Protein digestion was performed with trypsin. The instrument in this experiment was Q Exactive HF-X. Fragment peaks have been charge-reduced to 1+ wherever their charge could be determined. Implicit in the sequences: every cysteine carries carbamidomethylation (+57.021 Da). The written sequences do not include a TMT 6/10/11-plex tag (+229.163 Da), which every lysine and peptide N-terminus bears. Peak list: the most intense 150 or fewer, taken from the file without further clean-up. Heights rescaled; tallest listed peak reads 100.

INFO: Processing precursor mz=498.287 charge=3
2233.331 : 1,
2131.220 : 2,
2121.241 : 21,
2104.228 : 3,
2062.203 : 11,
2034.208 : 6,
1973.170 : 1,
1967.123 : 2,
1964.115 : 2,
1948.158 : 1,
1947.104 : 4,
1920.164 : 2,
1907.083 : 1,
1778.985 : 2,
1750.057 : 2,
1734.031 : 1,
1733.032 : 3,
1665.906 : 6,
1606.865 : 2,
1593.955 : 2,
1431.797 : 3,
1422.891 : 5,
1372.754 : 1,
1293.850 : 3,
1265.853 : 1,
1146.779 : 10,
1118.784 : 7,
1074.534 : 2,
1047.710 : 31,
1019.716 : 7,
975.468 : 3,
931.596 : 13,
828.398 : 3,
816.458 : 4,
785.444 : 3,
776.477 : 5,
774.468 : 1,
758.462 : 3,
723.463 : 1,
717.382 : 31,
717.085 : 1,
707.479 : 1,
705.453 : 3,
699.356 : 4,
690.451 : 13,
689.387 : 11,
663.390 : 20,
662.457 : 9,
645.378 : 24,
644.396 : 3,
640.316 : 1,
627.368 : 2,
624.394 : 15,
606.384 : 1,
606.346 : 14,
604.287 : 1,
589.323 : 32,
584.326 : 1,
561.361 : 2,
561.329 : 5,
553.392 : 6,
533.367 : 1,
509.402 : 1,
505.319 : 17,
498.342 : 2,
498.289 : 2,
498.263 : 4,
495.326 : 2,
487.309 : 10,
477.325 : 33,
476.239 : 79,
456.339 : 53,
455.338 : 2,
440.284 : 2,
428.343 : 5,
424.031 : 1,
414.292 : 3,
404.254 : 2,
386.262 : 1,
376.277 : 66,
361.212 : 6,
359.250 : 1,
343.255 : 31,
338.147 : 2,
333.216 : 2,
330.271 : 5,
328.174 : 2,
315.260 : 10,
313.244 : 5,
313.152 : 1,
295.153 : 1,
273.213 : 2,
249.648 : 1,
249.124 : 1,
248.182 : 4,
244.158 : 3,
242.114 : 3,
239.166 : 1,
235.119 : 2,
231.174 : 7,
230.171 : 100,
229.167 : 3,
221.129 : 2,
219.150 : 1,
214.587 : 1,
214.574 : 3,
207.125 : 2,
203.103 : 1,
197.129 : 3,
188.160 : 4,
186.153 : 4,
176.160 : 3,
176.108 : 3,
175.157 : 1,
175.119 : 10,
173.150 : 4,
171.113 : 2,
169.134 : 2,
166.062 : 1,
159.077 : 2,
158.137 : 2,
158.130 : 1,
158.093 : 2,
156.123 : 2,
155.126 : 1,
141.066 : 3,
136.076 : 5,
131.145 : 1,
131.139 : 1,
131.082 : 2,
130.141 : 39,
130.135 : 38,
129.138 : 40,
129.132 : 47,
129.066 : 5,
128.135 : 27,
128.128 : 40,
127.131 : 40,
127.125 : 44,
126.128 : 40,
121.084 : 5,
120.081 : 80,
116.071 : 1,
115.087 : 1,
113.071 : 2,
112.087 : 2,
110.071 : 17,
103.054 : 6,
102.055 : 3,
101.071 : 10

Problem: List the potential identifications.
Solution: MDLQIGTEK
ID confidence: 99%
Also possible: none close

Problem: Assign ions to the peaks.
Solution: y1 376.28; y2 505.32; y4 663.39; y5 776.48; b1 361.21; b2 476.24; b3 589.32; b4 717.38; y1-NH3 359.25; y2-H2O 487.31; y2-H2O 2+ 244.16; y4-H2O 645.38; y5-H2O 758.46; a1 333.22; a3 561.33; a4 689.39; p 3+ 498.29; imm. Q 101.07; imm. E 102.06; intact tag 230.17; reporter 126.13; reporter 127.13; reporter 127.13; reporter 128.13; reporter 128.14; reporter 129.13; reporter 129.14; reporter 130.14; reporter 130.14; reporter 131.14; reporter 131.15; intact tag 13C 231.17

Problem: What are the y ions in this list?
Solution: y1, y2, y4 and y5.

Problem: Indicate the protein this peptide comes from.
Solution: Zinc finger protein 638 (ZNF638, Q14966), residues 1322 to 1330.

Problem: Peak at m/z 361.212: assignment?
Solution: The identity of the m/z 361.212 peak is b1: the first residue (M), charge 1+.